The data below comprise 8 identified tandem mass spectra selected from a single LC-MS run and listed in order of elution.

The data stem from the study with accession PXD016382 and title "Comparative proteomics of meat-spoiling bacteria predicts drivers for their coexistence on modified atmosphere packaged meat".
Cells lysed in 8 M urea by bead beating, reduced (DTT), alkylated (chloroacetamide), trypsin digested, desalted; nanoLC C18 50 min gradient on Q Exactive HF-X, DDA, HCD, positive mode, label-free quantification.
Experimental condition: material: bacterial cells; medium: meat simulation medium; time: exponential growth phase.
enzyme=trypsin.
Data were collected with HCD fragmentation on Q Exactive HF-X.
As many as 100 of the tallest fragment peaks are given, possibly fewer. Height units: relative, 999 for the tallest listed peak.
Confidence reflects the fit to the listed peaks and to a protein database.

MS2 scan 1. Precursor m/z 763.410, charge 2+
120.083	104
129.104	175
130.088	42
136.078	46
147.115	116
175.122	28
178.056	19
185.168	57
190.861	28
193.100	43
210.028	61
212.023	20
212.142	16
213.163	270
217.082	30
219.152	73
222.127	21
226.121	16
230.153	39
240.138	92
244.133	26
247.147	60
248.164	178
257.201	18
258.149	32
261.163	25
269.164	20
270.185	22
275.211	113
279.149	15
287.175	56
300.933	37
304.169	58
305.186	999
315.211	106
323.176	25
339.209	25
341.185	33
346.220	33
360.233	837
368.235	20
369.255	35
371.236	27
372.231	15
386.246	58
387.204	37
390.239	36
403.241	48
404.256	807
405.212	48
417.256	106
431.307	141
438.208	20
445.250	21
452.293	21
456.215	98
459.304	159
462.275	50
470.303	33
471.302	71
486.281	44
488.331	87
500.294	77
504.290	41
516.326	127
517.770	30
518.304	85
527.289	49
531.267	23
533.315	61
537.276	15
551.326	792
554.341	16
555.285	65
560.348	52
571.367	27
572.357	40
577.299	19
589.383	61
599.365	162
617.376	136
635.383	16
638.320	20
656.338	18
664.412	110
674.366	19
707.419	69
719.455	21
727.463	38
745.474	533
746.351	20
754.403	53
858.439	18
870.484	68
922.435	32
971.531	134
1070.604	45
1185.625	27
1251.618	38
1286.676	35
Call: (-17.03)-QKTDVTYFGIDKK [secure]
Formula: C70H108N16O22 | Taxon: Brochothrix thermosphacta
Interpreted peaks: 120.083 F immonium, 129.104 y1-H2O, 130.088 y1-NH3, 136.078 Y immonium, 147.115 y1, 212.142 a2, 222.127 b2-H2O, 240.138 b2, 257.201 y2-H2O, 275.211 y2, 323.176 b3-H2O, 341.185 b3, 372.231 y3-H2O, 390.239 y3, 438.208 b4-H2O, 456.215 b4, 527.289 y9-NH3²⁺, 537.276 b5-H2O, 555.285 b5, 560.348 y5, 638.320 b6-H2O, 656.338 b6, 707.419 y6, 754.403 precursor-H2O²⁺, 870.484 y7, 971.531 y8, 1070.604 y9, 1185.625 y10, 1286.676 y11

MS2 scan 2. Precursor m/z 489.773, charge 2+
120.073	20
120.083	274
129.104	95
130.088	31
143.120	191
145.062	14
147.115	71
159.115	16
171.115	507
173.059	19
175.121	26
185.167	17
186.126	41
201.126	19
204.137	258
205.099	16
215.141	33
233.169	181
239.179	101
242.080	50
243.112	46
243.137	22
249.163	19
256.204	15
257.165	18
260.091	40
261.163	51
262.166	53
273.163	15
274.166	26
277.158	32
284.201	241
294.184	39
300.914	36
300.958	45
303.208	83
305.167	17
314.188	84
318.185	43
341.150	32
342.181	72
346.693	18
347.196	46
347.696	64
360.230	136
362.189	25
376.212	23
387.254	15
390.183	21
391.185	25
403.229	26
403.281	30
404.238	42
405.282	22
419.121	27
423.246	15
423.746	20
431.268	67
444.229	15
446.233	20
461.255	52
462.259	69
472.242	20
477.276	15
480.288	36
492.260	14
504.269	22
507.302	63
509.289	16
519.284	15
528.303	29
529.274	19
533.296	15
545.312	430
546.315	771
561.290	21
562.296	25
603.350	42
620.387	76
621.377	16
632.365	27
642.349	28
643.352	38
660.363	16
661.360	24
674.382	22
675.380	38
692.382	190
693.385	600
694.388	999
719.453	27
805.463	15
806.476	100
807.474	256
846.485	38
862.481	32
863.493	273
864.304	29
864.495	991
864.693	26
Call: DGSVIGGVFK [secure]
Formula: C44H71N11O14
Interpreted peaks: 120.083 F immonium, 129.104 y1-H2O, 130.088 y1-NH3, 145.062 a2, 147.115 y1, 173.059 b2, 242.080 b3-H2O, 260.091 b3, 277.158 y2-NH3, 294.184 y2, 341.150 b4-H2O, 360.230 y7²⁺, 423.246 y9-H2O²⁺, 423.746 y9-NH3²⁺, 472.242 b5, 507.302 y5, 529.274 b6, 603.350 y6-NH3, 620.387 y6, 719.453 y7, 806.476 y8, 846.485 y9-NH3, 863.493 y9

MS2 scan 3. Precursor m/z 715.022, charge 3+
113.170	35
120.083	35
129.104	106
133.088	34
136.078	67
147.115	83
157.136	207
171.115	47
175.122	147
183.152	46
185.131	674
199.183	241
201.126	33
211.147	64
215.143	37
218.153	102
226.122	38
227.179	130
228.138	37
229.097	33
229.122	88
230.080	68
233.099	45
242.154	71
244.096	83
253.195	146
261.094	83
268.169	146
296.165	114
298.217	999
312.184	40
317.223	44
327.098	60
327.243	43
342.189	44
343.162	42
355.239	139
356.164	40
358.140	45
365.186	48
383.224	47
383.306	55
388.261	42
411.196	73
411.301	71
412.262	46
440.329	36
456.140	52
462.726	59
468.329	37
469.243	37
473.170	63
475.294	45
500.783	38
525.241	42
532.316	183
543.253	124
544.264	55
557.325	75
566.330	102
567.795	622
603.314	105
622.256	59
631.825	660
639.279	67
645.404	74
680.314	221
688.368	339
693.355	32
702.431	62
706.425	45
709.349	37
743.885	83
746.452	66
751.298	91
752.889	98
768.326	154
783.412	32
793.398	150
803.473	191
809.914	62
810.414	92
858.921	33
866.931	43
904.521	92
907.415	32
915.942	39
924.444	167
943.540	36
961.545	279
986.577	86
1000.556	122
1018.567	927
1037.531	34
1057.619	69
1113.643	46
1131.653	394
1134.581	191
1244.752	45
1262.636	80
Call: (-17.03)-QAIDNNEIGAPLMLHC(+57.02)AHR [secure]
Formula: C90H143N29O28S2 | Taxon: Brochothrix thermosphacta
Interpreted peaks: 175.122 y1, 226.122 int GAP, 242.154 int IGA, 268.169 a3, 296.165 b3, 312.184 y2, 342.189 int PLM, 358.140 int NNE, 383.224 y3, 411.196 b4, 462.726 y7²⁺, 473.170 int DNNE, 525.241 b5, 543.253 y4, 567.795 y9²⁺, 603.314 y10²⁺, 622.256 b6-NH3, 631.825 y11²⁺, 639.279 b6, 680.314 y5, 688.368 y12²⁺, 709.349 precursor-NH3³⁺, 743.885 y13-H2O²⁺, 751.298 b7-NH3, 752.889 y13²⁺, 768.326 b7, 793.398 y6, 809.914 y14²⁺, 810.414 y14²⁺ M+1, 866.931 y15²⁺, 907.415 y7-NH3, 915.942 y16-NH3²⁺, 924.444 y7, 1037.531 y8, 1134.581 y9, 1262.636 y11

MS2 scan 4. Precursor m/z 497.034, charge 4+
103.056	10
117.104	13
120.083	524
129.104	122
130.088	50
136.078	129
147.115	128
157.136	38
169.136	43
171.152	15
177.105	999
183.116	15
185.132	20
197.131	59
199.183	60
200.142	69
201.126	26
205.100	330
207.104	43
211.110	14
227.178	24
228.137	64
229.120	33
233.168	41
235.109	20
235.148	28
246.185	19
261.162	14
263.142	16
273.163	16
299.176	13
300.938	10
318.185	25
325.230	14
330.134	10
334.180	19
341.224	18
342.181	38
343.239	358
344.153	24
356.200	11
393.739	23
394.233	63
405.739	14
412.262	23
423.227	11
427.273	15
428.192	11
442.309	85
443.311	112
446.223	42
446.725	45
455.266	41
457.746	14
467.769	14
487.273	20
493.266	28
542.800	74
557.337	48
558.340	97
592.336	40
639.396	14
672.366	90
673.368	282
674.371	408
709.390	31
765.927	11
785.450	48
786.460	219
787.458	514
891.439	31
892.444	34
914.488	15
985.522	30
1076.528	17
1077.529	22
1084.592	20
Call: VQNLIAYVVAKPHEFEK [secure]
Formula: C93H145N23O25 | Taxon: Brochothrix thermosphacta
Interpreted peaks: 120.083 F immonium, 129.104 y1-H2O, 130.088 y1-NH3, 136.078 Y immonium, 147.115 y1, 200.142 a2, 211.110 b2-NH3, 228.137 b2, 334.180 int AYV, 341.224 int NLI, 342.181 b3, 356.200 int QNL, 412.262 int NLIA, 423.227 y3, 427.273 a4, 455.266 b4, 457.746 y7²⁺, 493.266 y8²⁺, 542.800 y9²⁺, 592.336 y10²⁺, 639.396 b6, 709.390 y12²⁺, 765.927 y13²⁺, 914.488 y7, 985.522 y8, 1084.592 y9

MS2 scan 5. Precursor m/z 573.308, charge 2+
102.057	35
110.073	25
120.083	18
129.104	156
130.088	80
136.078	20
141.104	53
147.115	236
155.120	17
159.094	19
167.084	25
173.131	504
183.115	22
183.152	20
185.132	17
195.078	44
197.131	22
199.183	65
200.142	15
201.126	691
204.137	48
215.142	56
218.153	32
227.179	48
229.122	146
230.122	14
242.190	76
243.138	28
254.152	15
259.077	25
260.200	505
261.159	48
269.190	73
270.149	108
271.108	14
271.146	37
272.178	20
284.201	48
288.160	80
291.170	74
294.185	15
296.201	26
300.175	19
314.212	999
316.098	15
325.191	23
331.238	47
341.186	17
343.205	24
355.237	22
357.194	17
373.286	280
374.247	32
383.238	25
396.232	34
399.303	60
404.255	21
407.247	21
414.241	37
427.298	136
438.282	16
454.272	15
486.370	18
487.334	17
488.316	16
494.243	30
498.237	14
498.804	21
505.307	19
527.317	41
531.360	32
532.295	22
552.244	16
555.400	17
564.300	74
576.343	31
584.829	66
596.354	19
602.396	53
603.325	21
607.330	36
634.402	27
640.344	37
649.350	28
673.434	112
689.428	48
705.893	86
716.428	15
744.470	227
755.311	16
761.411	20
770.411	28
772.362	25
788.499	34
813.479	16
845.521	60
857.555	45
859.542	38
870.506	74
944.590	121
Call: QM(+15.99)GPLDDLLK [secure]
Formula: C49H84N12O17S | Taxon: Brochothrix thermosphacta
Interpreted peaks: 129.104 y1-H2O, 130.088 y1-NH3, 147.115 y1, 242.190 y2-H2O, 259.077 b2-NH3, 260.200 y2, 316.098 b3-NH3, 373.286 y3, 407.247 y7²⁺, 488.316 y4, 564.300 precursor-H2O²⁺, 716.428 y6, 755.311 b7-H2O, 813.479 y7, 870.506 y8

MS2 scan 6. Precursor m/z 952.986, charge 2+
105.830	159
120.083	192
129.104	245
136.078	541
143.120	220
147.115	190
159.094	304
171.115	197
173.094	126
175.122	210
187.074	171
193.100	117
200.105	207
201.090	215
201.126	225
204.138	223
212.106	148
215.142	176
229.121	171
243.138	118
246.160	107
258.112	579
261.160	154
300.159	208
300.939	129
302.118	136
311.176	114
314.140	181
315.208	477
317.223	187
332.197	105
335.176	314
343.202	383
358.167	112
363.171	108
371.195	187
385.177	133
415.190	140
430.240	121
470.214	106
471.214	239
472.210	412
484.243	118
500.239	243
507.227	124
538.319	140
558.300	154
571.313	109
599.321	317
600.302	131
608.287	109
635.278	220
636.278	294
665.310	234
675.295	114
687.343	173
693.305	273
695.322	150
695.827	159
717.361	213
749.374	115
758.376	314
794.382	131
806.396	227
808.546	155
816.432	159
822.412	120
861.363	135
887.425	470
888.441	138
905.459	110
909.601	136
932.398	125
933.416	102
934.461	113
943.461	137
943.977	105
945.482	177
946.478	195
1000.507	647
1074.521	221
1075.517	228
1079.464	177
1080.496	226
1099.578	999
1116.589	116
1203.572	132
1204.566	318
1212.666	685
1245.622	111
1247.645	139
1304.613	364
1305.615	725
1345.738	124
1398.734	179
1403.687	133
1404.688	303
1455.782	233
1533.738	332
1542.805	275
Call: AAGYSGWIVIEAEQDPAK [secure]
Formula: C86H129N21O28 | Taxon: Brochothrix thermosphacta
Interpreted peaks: 129.104 y1-H2O, 136.078 Y immonium, 147.115 y1, 159.094 W immonium, 200.105 b3, 201.126 y2-NH3, 315.208 y3, 335.176 a4, 363.171 b4, 430.240 y4, 507.227 b6, 558.300 y5, 665.310 a7, 675.295 b7-H2O, 687.343 y6, 693.305 b7, 758.376 y7, 806.396 b8, 887.425 y8, 905.459 b9, 943.977 precursor-H2O²⁺, 1000.507 y9, 1099.578 y10, 1212.666 y11, 1398.734 y12, 1455.782 y13, 1542.805 y14
Apparently also in the isolation window: AEGIEVTEEEVNEEVAR (2+, m/z 951.96): 175.122 y1, 201.090 b2, 246.160 y2, 258.112 b3, 371.195 b4, 500.239 b5, 717.361 y6, 816.432 y7, 945.482 y8, 1074.521 y9, 1203.572 y10, 1304.613 y11, 1403.687 y12

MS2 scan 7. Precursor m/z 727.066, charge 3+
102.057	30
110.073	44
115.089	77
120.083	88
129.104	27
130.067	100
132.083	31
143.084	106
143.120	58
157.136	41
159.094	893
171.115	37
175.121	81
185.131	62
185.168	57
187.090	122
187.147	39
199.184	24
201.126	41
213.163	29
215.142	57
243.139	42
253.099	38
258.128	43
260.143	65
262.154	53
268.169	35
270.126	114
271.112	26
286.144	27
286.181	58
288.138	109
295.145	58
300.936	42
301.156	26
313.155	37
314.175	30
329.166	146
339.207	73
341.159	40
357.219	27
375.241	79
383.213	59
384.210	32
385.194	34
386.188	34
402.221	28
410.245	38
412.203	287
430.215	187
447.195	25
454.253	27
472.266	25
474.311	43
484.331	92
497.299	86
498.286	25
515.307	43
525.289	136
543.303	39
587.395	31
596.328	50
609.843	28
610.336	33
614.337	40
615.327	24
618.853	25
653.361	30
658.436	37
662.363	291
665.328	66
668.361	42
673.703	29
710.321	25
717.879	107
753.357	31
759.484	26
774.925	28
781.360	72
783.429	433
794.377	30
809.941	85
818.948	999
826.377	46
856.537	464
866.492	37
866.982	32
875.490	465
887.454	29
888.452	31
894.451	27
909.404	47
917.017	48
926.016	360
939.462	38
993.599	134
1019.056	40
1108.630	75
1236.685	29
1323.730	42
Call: AAWTIALESQDHPTALVLSR [secure]
Formula: C97H155N27O30 | Taxon: Brochothrix thermosphacta
Interpreted peaks: 102.057 E immonium, 110.073 H immonium, 115.089 a2, 143.084 b2, 157.136 int IA-CO, 159.094 W immonium, 175.121 y1, 185.131 int IA, 185.168 int LV-CO, 187.147 int TI-CO, 201.126 int LS, 213.163 int LV, 215.142 int TI, 243.139 int LE, 258.128 int AW, 260.143 int WT-CO, 262.154 y2, 268.169 int TIA-H2O, 270.126 int WT-H2O, 286.181 int TIA, 288.138 int WT, 314.175 int ALE, 329.166 b3, 375.241 y3, 402.221 a4, 412.203 b4-H2O, 430.215 b4, 472.266 int AWTI, 474.311 y4, 497.299 y9²⁺, 515.307 a5, 525.289 b5-H2O, 543.303 b5, 587.395 y5, 596.328 b6-H2O, 609.843 y11-H2O²⁺, 610.336 y11-NH3²⁺, 614.337 b6, 618.853 y11²⁺, 653.361 y12-H2O²⁺, 658.436 y6, 662.363 y12²⁺, 717.879 y13-H2O²⁺, 759.484 y7, 783.429 y14²⁺, 809.941 y15-H2O²⁺, 818.948 y15²⁺, 856.537 y8, 866.492 y16-H2O²⁺, 866.982 y16-NH3²⁺, 875.490 y16²⁺, 917.017 y17-H2O²⁺, 926.016 y17²⁺, 993.599 y9, 1019.056 y18²⁺, 1108.630 y10, 1236.685 y11, 1323.730 y12

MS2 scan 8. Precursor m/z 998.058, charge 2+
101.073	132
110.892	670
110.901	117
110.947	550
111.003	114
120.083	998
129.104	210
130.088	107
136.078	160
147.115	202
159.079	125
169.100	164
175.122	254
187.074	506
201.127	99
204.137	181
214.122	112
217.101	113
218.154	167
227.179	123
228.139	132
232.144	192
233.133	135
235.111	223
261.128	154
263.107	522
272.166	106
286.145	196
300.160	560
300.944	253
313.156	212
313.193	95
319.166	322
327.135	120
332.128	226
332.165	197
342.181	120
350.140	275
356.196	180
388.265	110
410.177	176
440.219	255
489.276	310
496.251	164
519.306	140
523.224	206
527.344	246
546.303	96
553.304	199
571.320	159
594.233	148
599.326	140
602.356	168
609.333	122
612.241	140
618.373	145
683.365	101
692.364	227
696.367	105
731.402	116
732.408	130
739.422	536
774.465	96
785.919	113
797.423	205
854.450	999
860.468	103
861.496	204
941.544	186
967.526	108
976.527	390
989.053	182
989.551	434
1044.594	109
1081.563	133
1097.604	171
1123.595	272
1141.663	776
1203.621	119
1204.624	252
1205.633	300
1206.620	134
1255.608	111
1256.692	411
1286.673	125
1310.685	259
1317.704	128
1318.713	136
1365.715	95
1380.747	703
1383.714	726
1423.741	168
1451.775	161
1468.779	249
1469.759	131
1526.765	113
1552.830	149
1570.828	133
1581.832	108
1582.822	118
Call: VGITRPDDGNIINWVLGR [probable]
Formula: C88H143N27O26 | Taxon: Brochothrix thermosphacta
Interpreted peaks: 129.104 a2, 175.122 y1, 232.144 y2, 527.344 b5, 683.365 b13²⁺, 739.422 b7, 854.450 b8, 989.053 precursor-H2O²⁺, 989.551 precursor-NH3²⁺, 1141.663 y10, 1256.692 y11, 1365.715 b13, 1468.779 y13
Apparently also in the isolation window: FDFSDPYFDSGVVMAVAK (2+, m/z 997.98): 147.115 y1, 218.154 y2, 263.107 b2, 410.177 b3, 519.306 y5, 612.241 b5, 618.373 y6, 774.465 y8, 861.496 y9, 976.527 y10, 1123.595 y11, 1383.714 y13